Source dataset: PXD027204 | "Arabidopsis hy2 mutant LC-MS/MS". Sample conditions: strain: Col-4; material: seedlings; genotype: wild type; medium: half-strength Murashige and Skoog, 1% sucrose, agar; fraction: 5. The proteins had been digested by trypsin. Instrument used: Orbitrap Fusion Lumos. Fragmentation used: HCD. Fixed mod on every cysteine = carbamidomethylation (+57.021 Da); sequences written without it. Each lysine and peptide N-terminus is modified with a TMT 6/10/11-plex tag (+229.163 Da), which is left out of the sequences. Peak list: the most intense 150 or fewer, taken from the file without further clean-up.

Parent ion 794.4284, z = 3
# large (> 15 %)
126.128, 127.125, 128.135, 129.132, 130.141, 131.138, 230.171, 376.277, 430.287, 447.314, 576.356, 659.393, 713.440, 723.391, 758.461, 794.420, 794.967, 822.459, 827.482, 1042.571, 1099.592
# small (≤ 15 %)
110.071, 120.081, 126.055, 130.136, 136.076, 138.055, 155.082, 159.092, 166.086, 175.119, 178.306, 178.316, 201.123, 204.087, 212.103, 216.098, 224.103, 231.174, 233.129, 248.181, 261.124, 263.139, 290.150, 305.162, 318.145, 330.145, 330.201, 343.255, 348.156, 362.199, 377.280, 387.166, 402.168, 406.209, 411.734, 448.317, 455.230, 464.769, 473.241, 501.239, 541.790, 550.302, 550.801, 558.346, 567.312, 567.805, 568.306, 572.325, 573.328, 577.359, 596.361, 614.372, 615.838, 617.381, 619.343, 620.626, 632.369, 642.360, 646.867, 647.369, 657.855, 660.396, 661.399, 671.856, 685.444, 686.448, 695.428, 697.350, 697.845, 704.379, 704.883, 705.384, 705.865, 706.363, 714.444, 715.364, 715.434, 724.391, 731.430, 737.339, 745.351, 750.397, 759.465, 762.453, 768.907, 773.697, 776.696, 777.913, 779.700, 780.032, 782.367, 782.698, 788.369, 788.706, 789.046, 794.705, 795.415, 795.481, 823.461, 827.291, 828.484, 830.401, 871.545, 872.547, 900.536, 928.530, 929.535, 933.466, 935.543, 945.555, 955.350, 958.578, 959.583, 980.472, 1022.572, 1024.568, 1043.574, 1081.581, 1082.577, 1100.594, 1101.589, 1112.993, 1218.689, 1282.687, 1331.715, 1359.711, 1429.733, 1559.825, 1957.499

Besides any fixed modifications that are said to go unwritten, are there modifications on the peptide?
Yes, as follows: oxidation on M15.

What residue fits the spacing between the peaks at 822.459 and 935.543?
Subtraction gives 113.084, which matches the residue mass of leucine or isoleucine (L/I) (113.084).

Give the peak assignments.
tag reporter 126.128
tag reporter 127.125
tag reporter 128.135
tag reporter 129.132
tag reporter 130.136
tag reporter 130.141
tag reporter 131.138
imm Y 136.076
int GP 155.082
int SL 201.123
int NT 216.098
whole tag 230.171
whole tag isotope 231.174
int PY-CO 233.129
int PY 261.124
int GPY 318.145
int PYS-H2O 330.145
y4-CH4SO++ 330.201
b1 343.255
int PYS 348.156
y4++ 362.199
y1 376.277
y1 isotope 377.280
y5++ 411.734
b2 430.287
y2 447.314
y2 isotope 448.317
y3-H2O 558.346
y3 576.356
y3 isotope 577.359
b4-H2O 596.361
b4 614.372
y4-CH4SO 659.393
y4-CH4SO isotope 660.396
y4-CH4SO 2nd isotope 661.399
a5 685.444
a5 isotope 686.448
b5-H2O 695.428
y4-H2O 705.384
y4-NH3 706.363
b5 713.440
b5 isotope 714.444
y4 723.391
y4 isotope 724.391
y5-CH4SO 758.461
y5-CH4SO isotope 759.465
y12-H2O++ 768.907
y12++ 777.913
y5 822.459
y5 isotope 823.461
b6 827.482
b6 isotope 828.484
y6-CH4SO 871.545
y6-CH4SO isotope 872.547
a7 900.536
b7 928.530
b7 isotope 929.535
y6 935.543
y7-CH4SO 958.578
y7-CH4SO isotope 959.583
y7 1022.572
b8-H2O 1024.568
b8 1042.571
b8 isotope 1043.574
b9-H2O 1081.581
b9-H2O isotope 1082.577
b9 1099.592
b9 isotope 1100.594
b9 2nd isotope 1101.589
y9-CH4SO 1218.689
y9 1282.687
a11 1331.715
b11 1359.711
b13 1559.825

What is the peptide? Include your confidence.
LSPSVNTNGPYSLVM[+15.9949]EAK (90%)

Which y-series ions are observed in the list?
y1, y2, y3, y4, y5, y6, y7, y9 and y12.

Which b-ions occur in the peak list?
b1, b2, b4, b5, b6, b7, b8, b9, b11 and b13.

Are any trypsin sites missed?
It has none.

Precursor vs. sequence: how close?
m/z calculated: 794.4311. Resulting error: -3.4 ppm.